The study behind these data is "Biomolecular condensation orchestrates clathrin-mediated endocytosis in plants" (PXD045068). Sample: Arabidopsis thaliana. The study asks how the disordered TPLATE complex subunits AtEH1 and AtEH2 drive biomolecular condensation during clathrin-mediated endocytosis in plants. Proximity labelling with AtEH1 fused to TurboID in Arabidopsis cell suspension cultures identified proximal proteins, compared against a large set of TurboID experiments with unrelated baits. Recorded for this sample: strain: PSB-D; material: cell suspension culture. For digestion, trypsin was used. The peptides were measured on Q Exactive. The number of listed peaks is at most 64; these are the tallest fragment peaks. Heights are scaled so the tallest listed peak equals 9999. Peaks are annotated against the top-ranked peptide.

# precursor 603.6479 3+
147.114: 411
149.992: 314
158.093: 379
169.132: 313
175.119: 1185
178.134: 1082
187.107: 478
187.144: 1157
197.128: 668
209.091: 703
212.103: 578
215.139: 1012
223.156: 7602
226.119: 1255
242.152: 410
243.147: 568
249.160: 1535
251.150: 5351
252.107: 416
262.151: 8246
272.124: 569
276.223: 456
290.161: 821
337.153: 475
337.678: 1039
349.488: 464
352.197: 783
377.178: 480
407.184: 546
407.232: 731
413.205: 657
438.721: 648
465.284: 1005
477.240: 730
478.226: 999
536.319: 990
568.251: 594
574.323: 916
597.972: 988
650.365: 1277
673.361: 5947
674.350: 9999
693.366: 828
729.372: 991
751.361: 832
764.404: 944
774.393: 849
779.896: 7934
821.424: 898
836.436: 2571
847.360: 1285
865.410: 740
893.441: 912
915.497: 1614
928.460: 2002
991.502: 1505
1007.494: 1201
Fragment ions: 175.119: y1; 262.151: y2; 377.178: y3; 478.226: y4; 674.350: y6; 337.678: y6++; 729.372: y13++; 779.896: y14++; 836.436: y15++; 251.150: b2; 352.197: b3; 465.284: b4; 536.319: b5; 650.365: b6; 764.404: b7; 893.441: b8; 1007.494: b9; 774.393: b14++; 158.093: y1-NH3; 438.721: b8-NH3++; 223.156: a2; 597.972: prec-NH3+++; 169.132: int PV-CO; 187.144: int IT-CO; 197.128: int PV; 215.139: int IT; 243.147: int NK; 413.205: int PVTN(+0.98)
Proposed sequence: HITLANNENKPVTN(+0.98)SR
How sure: 0.99
PTMs: deamidation on N14
Elemental formula: C75H125N25O27
Explained intensity: 68%
Bonds covered: 14 of 15
Order not fixed by the main ion series: P11-V12